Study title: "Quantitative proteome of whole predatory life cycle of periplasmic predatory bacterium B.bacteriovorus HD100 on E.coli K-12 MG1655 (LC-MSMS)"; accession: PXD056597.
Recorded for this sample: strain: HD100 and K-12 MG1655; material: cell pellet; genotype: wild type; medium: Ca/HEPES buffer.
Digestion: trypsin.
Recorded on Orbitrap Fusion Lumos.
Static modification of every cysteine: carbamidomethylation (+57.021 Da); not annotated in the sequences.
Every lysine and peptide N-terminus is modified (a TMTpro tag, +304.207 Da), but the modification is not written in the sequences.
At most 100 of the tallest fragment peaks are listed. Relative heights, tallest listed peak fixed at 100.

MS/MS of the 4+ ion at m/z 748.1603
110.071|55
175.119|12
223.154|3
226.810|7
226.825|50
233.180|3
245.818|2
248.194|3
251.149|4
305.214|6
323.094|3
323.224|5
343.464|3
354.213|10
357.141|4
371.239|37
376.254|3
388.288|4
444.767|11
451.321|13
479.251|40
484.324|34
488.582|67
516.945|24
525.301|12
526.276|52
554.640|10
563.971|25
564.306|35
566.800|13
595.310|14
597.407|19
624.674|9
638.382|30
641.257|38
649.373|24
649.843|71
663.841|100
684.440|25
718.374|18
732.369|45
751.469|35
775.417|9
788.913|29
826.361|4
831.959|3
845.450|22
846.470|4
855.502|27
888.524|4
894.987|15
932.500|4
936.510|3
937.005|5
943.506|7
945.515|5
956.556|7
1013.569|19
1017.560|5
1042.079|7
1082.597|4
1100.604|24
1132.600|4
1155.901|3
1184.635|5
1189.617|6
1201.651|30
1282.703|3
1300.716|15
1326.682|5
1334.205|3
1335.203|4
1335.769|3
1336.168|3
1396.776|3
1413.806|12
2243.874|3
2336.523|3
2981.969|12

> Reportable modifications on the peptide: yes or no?
No modifications to list.

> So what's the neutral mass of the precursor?
2988.612 Da; that is (m/z − 1.00728) times 4.

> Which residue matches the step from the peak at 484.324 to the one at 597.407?
Difference 113.083, in line with leucine or isoleucine (L/I) (residue mass 113.084).

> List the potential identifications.
1. YGLIHEDGHHLLVTSGTGNSILPVR | secure

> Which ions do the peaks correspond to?
m/z 110.07: immonium H
m/z 175.12: y1
m/z 223.15: internal IH-CO
m/z 251.15: internal IH
m/z 305.21: whole tag
m/z 354.21: y3-NH3
m/z 371.24: y3
m/z 444.77: b5++
m/z 484.32: y4
m/z 488.58: b10+++
m/z 525.30: b2
m/z 526.28: b11+++
m/z 563.97: b12+++
m/z 564.31: b12+++ iso1
m/z 566.80: b7++
m/z 595.31: b8++
m/z 597.41: y5
m/z 638.38: b3
m/z 663.84: b9++
m/z 684.44: y6
m/z 732.37: b10++
m/z 751.47: b4
m/z 788.91: b11++
m/z 845.45: b12++
m/z 855.50: y8
m/z 888.52: b5
m/z 894.99: b13++
m/z 936.51: b14-H2O++
m/z 937.01: b14-H2O++ iso1
m/z 945.52: b14++
m/z 956.56: y9
m/z 1013.57: y10
m/z 1017.56: b6
m/z 1082.60: y11-H2O
m/z 1100.60: y11
m/z 1132.60: b7
m/z 1184.64: y12-NH3
m/z 1189.62: b8
m/z 1201.65: y12
m/z 1282.70: y13-H2O
m/z 1300.72: y13
m/z 1326.68: b9
m/z 1396.78: y14-NH3
m/z 1413.81: y14

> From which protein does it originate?
Phosphoesterase (Bd3503, Q6MHN7), residues 236 to 260.

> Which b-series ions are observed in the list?
b2, b3, b4, b5, b6, b7, b8, b9, b10, b11, b12, b13 and b14.